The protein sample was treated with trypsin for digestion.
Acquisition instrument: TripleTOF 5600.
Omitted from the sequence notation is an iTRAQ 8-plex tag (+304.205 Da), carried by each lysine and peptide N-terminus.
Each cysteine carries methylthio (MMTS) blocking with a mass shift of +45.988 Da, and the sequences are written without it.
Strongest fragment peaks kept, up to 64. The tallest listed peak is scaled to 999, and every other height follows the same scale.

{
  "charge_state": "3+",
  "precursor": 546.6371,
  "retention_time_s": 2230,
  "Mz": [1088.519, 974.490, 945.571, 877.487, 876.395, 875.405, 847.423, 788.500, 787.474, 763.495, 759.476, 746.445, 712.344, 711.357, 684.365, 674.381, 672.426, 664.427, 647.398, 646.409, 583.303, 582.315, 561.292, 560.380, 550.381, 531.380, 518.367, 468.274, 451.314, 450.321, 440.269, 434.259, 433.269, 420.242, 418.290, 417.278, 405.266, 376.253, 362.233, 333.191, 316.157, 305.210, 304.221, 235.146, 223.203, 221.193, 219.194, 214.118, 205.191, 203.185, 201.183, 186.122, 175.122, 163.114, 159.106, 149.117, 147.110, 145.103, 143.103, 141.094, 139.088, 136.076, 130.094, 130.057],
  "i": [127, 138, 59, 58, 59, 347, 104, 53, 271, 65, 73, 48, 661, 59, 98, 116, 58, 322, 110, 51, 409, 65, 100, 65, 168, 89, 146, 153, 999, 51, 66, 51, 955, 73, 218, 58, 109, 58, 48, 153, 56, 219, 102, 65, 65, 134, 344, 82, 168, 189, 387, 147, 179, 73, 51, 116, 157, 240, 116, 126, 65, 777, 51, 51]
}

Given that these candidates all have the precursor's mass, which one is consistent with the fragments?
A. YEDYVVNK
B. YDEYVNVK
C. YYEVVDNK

Choice B, YDEYVNVK. Matching b and y ions: 7 for A, 9 for B and 2 for C.

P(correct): 0.99
Peak labels:
Y immonium	136.076
whole tag	305.210
y(1)	451.314
b(1)	468.274
y(2)	550.381
b(2)	583.303
y(3)-17	647.398
y(3)	664.427
b(3)	712.344
y(4)	763.495
b(4)	875.405
b(6)	1088.519